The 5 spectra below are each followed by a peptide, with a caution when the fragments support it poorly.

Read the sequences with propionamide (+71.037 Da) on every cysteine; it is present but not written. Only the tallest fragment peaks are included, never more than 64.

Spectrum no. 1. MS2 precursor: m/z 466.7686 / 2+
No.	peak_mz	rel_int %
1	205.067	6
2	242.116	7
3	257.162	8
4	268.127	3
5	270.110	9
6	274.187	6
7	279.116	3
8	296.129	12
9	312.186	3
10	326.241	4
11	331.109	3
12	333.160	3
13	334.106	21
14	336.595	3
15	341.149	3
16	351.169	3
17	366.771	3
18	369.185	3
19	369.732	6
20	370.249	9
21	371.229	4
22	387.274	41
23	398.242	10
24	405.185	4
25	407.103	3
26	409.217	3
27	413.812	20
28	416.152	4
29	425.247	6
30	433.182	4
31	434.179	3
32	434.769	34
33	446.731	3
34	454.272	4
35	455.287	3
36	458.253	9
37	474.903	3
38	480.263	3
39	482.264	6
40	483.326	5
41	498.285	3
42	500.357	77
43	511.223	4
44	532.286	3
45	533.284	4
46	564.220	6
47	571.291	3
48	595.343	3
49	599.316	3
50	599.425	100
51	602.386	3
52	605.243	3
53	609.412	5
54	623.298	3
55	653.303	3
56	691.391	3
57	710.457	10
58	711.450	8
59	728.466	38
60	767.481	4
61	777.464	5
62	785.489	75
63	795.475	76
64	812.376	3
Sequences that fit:
1. M[+15.9949]GEVLLVR - 99%
Formula: C40H73N11O12S
Calculated mass: 931.5161 Da
Precursor error: +7.0 ppm
Explained peaks: 274.19 y2, 387.27 y3, 500.36 y4, 599.43 y5, 728.47 y6, 785.49 y7, 205.07 b2, 334.11 b3, 433.18 b4, 257.16 y2-NH3, 370.25 y3-NH3, 483.33 y4-NH3, 710.46 y6-H2O, 711.45 y6-NH3, 767.48 y7-H2O, 270.11 b3-CH4SO, 482.26 b5-CH4SO, 595.34 b6-CH4SO, 434.77 p-CH4SO++, 458.25 p-NH3++, 455.29 int EVLL

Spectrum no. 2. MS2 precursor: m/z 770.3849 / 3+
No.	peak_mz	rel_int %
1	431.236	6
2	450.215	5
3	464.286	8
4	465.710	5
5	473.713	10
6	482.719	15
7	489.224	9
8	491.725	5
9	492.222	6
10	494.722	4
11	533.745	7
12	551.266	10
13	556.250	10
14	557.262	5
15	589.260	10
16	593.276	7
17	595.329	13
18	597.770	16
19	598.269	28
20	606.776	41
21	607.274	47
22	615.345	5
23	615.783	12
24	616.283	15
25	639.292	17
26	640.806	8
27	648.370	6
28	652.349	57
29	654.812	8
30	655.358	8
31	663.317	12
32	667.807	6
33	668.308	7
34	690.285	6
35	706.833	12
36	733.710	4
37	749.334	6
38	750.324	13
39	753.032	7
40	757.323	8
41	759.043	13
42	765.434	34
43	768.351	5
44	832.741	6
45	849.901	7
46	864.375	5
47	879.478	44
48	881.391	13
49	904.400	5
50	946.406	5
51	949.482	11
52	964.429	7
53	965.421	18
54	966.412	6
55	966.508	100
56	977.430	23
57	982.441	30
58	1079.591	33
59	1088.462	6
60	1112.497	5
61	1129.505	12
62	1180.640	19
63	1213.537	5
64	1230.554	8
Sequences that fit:
1. QPHEFQGGTFTISNLGMFGIK - 99%
Formula: C105H157N27O30S
Calculated mass: 2308.1310 Da
Precursor error: +0.8 ppm
Explained peaks: 464.29 y4, 595.33 y5, 652.35 y6, 765.43 y7, 879.48 y8, 966.51 y9, 1079.59 y10, 1180.64 y11, 492.22 b4, 639.29 b5, 881.39 b8, 982.44 b9, 491.73 b9++, 1129.51 b10, 1230.55 b11, 615.78 b11++, 949.48 y9-NH3, 655.36 y12-H2O++, 749.33 b6-H2O, 750.32 b6-NH3, 864.38 b8-NH3, 964.43 b9-H2O, 965.42 b9-NH3, 482.72 b9-H2O++, 556.25 b10-H2O++, 1213.54 b11-NH3, 606.78 b11-H2O++, 607.27 b11-NH3++, 663.32 b12-H2O++, 706.83 b13-H2O++, 616.28 b11++ isotope

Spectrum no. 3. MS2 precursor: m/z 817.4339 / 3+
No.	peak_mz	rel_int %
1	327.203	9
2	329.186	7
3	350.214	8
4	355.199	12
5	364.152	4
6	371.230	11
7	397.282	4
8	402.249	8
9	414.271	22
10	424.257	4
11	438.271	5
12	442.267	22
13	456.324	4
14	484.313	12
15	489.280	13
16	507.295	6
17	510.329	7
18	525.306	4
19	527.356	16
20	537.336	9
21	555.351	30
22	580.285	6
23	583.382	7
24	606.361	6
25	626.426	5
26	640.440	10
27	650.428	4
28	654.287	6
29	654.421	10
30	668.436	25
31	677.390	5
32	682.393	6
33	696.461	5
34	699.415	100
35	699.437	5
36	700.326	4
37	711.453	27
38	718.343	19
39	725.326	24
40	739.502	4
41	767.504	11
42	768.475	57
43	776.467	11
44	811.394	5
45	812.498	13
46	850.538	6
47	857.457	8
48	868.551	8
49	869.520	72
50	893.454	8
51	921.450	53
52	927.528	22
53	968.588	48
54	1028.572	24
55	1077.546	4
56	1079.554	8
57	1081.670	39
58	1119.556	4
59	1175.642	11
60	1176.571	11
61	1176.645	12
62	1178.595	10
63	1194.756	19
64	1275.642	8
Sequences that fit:
1. PPTGPGM[+15.9949]APVPTGVFTDIPISNIR - 50%
2. PPTGP[+15.9949]GMAPVPTGVFTDIPISNIR - 45%
Explained peaks (top candidate): 402.25 y3, 489.28 y4, 699.42 y6, 350.21 y6++, 812.50 y7, 927.53 y8, 1028.57 y9, 1175.64 y10, 654.29 b7, 725.33 b8, 921.45 b10, 1119.56 b12, 1176.57 b13, 1275.64 b14, 682.39 y6-NH3, 857.46 b10-CH4SO, 893.45 a10, 355.20 int VPTG, 364.15 int FTD, 525.31 int PISNI, 1176.65 y10 isotope

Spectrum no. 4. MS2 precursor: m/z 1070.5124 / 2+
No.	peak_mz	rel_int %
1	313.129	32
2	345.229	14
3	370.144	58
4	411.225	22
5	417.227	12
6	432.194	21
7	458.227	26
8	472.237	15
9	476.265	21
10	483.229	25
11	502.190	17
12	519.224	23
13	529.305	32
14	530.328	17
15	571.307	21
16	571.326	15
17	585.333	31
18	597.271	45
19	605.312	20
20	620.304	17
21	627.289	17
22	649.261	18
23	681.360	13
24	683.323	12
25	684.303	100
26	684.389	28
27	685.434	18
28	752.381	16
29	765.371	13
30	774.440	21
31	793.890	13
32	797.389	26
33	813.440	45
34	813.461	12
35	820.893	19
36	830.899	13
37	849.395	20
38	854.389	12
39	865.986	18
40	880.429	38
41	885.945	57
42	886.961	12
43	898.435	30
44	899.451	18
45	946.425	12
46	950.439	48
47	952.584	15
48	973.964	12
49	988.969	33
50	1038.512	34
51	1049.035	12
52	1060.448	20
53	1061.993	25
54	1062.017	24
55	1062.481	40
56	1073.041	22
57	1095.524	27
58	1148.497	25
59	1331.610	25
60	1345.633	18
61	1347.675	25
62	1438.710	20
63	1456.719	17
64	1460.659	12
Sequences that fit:
1. LQPHEFQGGTFTISNLGM[+15.9949]F - 99%
Formula: C97H142N24O29S
Calculated mass: 2139.0095 Da
Precursor error: +0.3 ppm
Explained peaks: 370.14 y3, 483.23 y4, 597.27 y5, 684.30 y6, 797.39 y7, 898.44 y8, 476.27 b4, 605.31 b5, 752.38 b6, 880.43 b7, 1095.52 b10, 1456.72 b13, 885.95 b16++, 620.30 y6-CH4SO, 1438.71 b13-H2O, 820.89 b15-NH3++, 1038.51 p-CH4SO++, 1061.99 p-NH3++, 432.19 int NLGM[+15.9949]

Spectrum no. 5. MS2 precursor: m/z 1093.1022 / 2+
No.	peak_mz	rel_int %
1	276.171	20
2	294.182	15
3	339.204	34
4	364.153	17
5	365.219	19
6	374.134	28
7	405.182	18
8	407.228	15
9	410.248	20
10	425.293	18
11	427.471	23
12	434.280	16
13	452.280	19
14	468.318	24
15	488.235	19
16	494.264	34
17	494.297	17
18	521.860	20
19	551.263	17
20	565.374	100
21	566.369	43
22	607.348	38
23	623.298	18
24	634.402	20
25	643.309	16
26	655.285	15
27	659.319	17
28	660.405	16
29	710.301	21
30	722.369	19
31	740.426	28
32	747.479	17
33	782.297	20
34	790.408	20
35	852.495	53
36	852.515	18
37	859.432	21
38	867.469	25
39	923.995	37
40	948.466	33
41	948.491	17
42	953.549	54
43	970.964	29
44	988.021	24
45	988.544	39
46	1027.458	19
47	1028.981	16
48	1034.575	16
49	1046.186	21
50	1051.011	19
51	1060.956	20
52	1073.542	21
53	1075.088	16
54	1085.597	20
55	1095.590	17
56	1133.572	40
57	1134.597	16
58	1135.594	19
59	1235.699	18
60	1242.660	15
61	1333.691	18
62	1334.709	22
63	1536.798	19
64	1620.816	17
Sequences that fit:
1. PIGAIICITVGKPEDIEAFK - 99%
Formula: C100H165N23O29S
Calculated mass: 2184.1864 Da
Precursor error: +1.6 ppm
Explained peaks: 294.18 y2, 365.22 y3, 494.26 y4, 607.35 y5, 722.37 y6, 948.47 y8, 1133.57 y10, 1333.69 y12, 1620.82 y14, 867.47 y15++, 924.00 y16++, 988.02 y18++, 339.20 b4, 452.28 b5, 565.37 b6, 852.50 b8, 953.55 b9, 276.17 y2-H2O, 434.28 b5-H2O

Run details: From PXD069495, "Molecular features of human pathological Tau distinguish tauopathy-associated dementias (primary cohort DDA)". The specimen is from Homo sapiens. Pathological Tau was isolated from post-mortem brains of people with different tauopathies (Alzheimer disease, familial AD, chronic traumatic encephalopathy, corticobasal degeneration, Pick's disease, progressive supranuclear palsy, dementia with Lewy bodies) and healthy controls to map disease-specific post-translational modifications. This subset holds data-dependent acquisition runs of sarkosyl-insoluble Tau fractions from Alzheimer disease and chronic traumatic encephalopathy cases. The sample: material: cerebral cortex; clinical group: chronic traumatic encephalopathy; extract: sarkosyl-insoluble fraction. Digestion enzyme: trypsin. The instrument in this experiment was timsTOF Pro.